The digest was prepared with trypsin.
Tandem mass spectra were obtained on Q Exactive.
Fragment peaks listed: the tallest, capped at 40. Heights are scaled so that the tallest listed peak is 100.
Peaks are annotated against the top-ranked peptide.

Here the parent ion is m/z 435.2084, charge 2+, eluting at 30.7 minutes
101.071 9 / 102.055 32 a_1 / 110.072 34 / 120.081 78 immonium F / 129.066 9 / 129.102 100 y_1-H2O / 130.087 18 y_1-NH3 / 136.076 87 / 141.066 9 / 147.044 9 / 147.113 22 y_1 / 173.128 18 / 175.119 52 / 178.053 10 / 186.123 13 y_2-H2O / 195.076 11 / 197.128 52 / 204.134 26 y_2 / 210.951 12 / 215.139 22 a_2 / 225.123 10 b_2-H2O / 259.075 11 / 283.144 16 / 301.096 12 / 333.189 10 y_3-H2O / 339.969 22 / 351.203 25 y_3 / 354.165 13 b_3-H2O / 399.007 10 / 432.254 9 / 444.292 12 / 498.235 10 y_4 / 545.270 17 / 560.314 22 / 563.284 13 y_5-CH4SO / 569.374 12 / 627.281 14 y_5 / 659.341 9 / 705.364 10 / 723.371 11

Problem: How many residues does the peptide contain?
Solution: Residue count: 7.

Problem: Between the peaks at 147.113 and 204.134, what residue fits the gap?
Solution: The gap comes to 57.021. The residue that fits is glycine (G), residue mass 57.021.

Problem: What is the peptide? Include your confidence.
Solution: ELEM(+15.99)FGK
Confidence: 0.99

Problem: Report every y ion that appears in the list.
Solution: y1, y2, y3, y4 and y5.